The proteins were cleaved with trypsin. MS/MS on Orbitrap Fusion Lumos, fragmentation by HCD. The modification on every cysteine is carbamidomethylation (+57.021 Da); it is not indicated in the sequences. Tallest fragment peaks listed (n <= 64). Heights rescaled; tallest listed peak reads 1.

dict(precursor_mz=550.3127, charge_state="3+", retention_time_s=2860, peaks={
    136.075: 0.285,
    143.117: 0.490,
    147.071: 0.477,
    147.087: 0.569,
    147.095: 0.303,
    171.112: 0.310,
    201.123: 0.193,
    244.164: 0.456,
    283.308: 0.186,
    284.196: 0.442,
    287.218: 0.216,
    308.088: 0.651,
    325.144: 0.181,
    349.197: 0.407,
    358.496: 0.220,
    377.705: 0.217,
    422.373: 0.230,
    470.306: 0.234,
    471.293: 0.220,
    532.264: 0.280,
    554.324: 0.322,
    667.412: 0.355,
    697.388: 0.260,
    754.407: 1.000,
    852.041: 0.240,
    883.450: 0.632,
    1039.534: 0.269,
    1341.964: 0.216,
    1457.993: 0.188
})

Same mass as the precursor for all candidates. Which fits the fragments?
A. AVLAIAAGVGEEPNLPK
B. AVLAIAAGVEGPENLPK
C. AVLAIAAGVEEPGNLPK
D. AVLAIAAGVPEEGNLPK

B

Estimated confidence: confident, 99%
Fragment ions:
y7+	754.41
y8+	883.45
a2+	143.12
y2+	244.16
b3+	284.20
y6++	349.20
b8+	667.41
b2+	171.11
y10+	1039.53
y6+	697.39
y4+	471.29
y7++	377.71